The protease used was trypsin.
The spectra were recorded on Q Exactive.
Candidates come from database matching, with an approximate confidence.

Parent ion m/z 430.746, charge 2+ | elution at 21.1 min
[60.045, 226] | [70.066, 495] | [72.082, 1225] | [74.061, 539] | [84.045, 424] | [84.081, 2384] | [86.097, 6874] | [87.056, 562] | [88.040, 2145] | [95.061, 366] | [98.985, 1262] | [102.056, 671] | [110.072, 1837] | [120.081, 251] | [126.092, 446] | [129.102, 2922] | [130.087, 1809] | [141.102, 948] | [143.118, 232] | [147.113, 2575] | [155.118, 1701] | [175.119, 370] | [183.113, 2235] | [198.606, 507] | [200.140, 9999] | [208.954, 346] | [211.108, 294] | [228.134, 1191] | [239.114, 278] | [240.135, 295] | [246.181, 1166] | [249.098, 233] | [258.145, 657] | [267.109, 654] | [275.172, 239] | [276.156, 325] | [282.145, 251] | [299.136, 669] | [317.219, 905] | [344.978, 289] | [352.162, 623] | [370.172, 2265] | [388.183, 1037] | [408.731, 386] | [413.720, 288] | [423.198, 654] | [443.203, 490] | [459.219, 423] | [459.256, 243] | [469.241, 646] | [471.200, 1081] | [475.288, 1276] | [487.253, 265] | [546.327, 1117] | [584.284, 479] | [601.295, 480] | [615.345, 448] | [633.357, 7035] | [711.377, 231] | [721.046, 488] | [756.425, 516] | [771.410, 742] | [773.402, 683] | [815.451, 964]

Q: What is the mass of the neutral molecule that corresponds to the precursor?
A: The value is 859.477 Da, the product of (m/z − 1.00728) and 2.

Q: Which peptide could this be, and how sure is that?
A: NISAGTAVK, probability 99%

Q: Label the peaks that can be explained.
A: a2 at 200.140, y7 at 633.357, L/I immonium at 86.097, y1-H2O at 129.102, y1 at 147.113, K-NH3 immonium at 84.081, y1-NH3 at 130.087, y5 at 475.288, V immonium at 72.082, b2 at 228.134, y2 at 246.181, y6 at 546.327, y3 at 317.219, a1 at 87.056, T immonium at 74.061, y7-H2O at 615.345, b2-NH3 at 211.108, S immonium at 60.045

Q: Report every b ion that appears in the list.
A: b2.

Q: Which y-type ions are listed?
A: y1, y2, y3, y5, y6 and y7.

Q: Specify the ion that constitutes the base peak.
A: The peak at m/z 200.140 is assigned to a2, which represents the first 2 residues (NI), charge 1+, minus CO.

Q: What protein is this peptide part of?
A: DNA-binding protein HU (hup, A0A0B7H1W1, Treponema phagedenis), residues 67 to 75.